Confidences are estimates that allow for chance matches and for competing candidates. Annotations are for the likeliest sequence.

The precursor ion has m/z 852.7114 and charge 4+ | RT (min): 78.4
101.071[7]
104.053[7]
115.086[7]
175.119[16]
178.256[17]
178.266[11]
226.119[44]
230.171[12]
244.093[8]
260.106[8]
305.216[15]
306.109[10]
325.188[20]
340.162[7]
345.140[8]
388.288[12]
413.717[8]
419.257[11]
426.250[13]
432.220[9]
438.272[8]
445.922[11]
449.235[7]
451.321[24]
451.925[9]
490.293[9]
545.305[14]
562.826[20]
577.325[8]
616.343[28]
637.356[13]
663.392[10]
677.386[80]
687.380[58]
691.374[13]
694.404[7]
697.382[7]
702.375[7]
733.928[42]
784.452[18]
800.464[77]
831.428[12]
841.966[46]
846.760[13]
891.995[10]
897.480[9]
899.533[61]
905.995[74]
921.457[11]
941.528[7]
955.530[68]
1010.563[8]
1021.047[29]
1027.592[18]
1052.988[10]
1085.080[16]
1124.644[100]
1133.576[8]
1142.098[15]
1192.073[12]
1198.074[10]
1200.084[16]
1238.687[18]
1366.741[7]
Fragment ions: 175.12 y1; 432.22 y3; 545.31 y4; 616.34 y5; 687.38 y6; 800.46 y7; 899.53 y8; 1027.59 y9; 1124.64 y10; 562.83 y10^2; 1238.69 y11; 1366.74 y12; 419.26 b1; 490.29 b2; 577.33 b3; 691.37 b4; 921.46 b6; 677.39 b7^2; 733.93 b8^2; 784.45 b9^2; 841.97 b10^2; 906.00 b11^2; 955.53 b12^2; 1021.05 b13^2; 1085.08 b14^2; 1142.10 b15^2; 1010.56 y9-NH3; 897.48 b11-NH3^2; 226.12 internal PQ; 244.09 internal DQ; 260.11 internal MQ; 325.19 internal PQV; 340.16 internal QNP; 345.14 internal NTE; 438.27 internal PQVL; 101.07 immonium Q; 104.05 immonium M; 305.22 intact tag
Best hit: [TMTpro]-NASNTEK[TMTpro]LTDQVMQNPQVLAALQER as its M+1 isotope (prob. 0.99)
Modified residues: a TMTpro tag on the N-terminus and a TMTpro tag on K7
Molecular formula: C132[13C]14H246N38[15N]4O48S
Monoisotopic mass: 3405.8171 Da
Protein match: Nucleosome assembly protein 1-like 4 (Nap1l4, Q78ZA7)
Taxon: Mus musculus

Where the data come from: Taxon: Mus musculus. Sample details: material: heart. Digest: trypsin. The fragmentation method was HCD, and the measurements were made on Orbitrap Fusion Lumos.